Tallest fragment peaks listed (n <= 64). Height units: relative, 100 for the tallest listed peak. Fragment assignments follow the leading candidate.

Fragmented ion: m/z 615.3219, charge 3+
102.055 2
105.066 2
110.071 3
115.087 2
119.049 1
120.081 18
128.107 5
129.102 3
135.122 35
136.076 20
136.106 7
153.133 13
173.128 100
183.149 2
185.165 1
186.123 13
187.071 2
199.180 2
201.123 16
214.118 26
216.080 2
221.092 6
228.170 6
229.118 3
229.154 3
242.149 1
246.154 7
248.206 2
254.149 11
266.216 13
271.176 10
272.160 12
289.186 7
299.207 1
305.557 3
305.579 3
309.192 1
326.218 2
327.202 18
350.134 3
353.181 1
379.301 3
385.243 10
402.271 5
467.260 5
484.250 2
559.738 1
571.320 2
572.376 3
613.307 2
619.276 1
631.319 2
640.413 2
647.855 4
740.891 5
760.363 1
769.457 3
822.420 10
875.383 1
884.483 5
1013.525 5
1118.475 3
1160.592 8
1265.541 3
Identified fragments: y1 +K(+6) at 153.133, y2 +L at 266.216, y3 +I at 379.301, y5 +NF at 640.413, y6 +E at 769.457, y7 +D at 884.483, y8 +E at 1013.525, y9 +F at 1160.592, y10^2 +K(+6) at 647.855, y12^2 +GE at 740.891, y13^2 +Y at 822.420, b2 +SI at 201.123, y1-18 at 135.122, y1-17 at 136.106, y2-18 at 248.206, a2 at 173.128, int(GE) at 187.071, int(YG) at 221.092, int(YGE) at 350.134, int(YGEK(+6)) at 484.250, Imm-E at 102.055, Imm-F at 120.081, Imm-Y at 136.076
Rank 1: SIYGEK(+6)FEDENFILK(+6)
Estimated confidence: 0.99
Modifications: a heavy SILAC label on K6 and a heavy SILAC label on K15
Calculated monoisotopic mass: 1842.9442 Da
Explained intensity: 60%
Cleavages seen: 11 of 14
Protein: Peptidyl-prolyl cis-trans isomerase A (Ppia, P17742)
Observed mass: 1842.944 Da
Order taken from the database: S1-I2, G4-E5, N11-F12

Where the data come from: Sample from Mus musculus. Recorded for this sample: treatment: pulsed SILAC heavy lysine diet. Proteins were proteolysed with trypsin. The method of fragmentation was HCD.